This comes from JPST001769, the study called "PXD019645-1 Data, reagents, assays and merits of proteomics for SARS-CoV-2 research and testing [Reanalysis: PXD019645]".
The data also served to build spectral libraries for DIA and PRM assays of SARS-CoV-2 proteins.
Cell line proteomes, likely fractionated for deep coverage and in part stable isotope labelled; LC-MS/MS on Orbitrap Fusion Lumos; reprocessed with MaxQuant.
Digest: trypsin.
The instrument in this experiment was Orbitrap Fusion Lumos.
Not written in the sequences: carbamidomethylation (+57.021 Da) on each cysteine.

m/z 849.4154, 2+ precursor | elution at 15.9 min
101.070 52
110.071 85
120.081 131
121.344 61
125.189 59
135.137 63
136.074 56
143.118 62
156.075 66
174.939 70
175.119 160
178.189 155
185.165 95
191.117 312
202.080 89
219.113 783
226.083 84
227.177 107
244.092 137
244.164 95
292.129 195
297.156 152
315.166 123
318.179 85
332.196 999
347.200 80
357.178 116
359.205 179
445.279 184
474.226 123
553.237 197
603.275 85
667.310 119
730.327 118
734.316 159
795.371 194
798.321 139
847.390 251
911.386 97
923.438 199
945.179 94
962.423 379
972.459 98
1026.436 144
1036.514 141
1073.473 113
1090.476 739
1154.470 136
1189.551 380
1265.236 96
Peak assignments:
m/z 101.070: Imm-Q
m/z 120.081: Imm-F
m/z 175.119: y1
m/z 191.117: a2
m/z 219.113: b2
m/z 332.196: b3
m/z 357.178: int QDI
m/z 445.279: b4
m/z 734.316: y6-CH4SO
m/z 798.321: y6
m/z 847.390: y7-CH4SO
m/z 911.386: y7
m/z 962.423: y8-CH4SO
m/z 1026.436: y8
m/z 1090.476: y9-CH4SO
m/z 1154.470: y9
m/z 1189.551: y10-CH4SO
Assignment: AFLLVQDIM(ox)EDTMR
ID confidence: possible, 55%
Other candidates: AFLLVQDIMEDTM(ox)R - possible, 40%
Too few site-determining ions to place the modification firmly.
Measured neutral mass: 1696.816 Da